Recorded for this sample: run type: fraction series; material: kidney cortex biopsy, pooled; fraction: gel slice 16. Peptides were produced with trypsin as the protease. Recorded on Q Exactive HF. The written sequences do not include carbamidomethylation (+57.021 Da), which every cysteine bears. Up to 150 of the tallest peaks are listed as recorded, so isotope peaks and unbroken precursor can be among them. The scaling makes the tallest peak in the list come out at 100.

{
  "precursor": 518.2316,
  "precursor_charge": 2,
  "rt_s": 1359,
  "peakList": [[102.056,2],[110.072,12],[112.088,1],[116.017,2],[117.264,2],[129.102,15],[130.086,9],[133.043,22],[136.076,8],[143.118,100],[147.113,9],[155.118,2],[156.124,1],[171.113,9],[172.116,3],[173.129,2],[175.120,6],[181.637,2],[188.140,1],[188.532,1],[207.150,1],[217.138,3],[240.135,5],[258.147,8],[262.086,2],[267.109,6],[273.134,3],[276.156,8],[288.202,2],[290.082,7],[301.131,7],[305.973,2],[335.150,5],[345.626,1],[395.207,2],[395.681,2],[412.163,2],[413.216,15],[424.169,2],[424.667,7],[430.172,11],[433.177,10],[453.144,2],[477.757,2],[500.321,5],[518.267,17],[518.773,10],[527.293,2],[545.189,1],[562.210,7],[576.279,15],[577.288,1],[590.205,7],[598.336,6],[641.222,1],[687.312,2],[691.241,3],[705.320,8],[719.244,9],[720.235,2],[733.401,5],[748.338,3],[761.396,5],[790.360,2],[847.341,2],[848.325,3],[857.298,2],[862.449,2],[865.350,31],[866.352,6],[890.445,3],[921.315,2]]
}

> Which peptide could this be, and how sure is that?
1. GICEYHEK [0.99]

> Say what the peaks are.
143.12 a2+, 865.35 y6+, 133.04 C(cam) immonium, 576.28 y4+, 413.22 y3+, 129.10 y1-H2O+, 110.07 H immonium, 430.17 internal EYH, 433.18 y6++, 171.11 b2+, 147.11 y1+, 130.09 y1-NH3+, 136.08 Y immonium, 705.32 y5+, 276.16 y2+, 258.15 y2-H2O+, 590.21 internal CEYH, 301.13 internal YH, 290.08 internal CE, 424.67 y6-NH3++, 267.11 internal HE, 866.35 y6+ isotope, 172.12 b2+ isotope, 848.33 y6-NH3+, 273.13 internal YH-CO, 424.17 y6-H2O++, 262.09 internal CE-CO, 453.14 internal CEY, 102.06 E immonium, 687.31 y5-H2O+, 847.34 y6-H2O+, 395.21 y3-H2O+, 412.16 internal EYH-H2O, 577.29 y4+ isotope